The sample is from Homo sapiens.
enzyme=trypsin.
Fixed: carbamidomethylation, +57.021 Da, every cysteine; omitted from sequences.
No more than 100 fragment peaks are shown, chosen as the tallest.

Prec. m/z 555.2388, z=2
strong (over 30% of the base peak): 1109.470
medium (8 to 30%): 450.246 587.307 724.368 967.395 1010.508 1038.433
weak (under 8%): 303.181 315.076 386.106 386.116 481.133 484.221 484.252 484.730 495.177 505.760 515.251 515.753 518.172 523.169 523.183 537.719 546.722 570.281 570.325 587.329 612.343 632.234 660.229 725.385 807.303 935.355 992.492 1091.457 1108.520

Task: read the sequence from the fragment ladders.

The neutral mass of the precursor (m/z 555.2388, 2+) is 1108.463 Da.

Here is the y series, read from the C-terminus and starting from water plus a proton (19.018):
y2 303.181: +284.163 = a gap that could be Q + R
y3 450.246: +147.065 = F
y4 587.307: +137.061 = H
y5 724.368: +137.061 = H
y6 967.395: +243.027 = Y(+79.97)
y7 1038.433: +71.038 = A
What remains between the final y ion and the whole peptide (MH+)? 71.04 = A

b ions: N-terminus first, starting mass one proton (1.007):
b? 386.106: +385.099 = residues not identified by this step
b? 523.169: +137.063 = H
b? 660.229: +137.060 = H
b? 807.303: +147.074 = F
b? 935.355: +128.052 = Q
Going from the last b ion to the whole peptide (MH+ minus water): 156.10 = R

Calculated mass 1108.460 Da; matched peptide AAY[+79.9663]HHFQR.

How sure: 0.99
Identified fragments:
303.181: y2
450.246: y3
587.307: y4
724.368: y5
967.395: y6
1038.433: y7
386.106: b3
523.169: b4
660.229: b5
807.303: b6
935.355: b7
570.281: y4-NH3
495.177: a4
632.234: a5
546.722: p-NH3(2+)
1109.470: p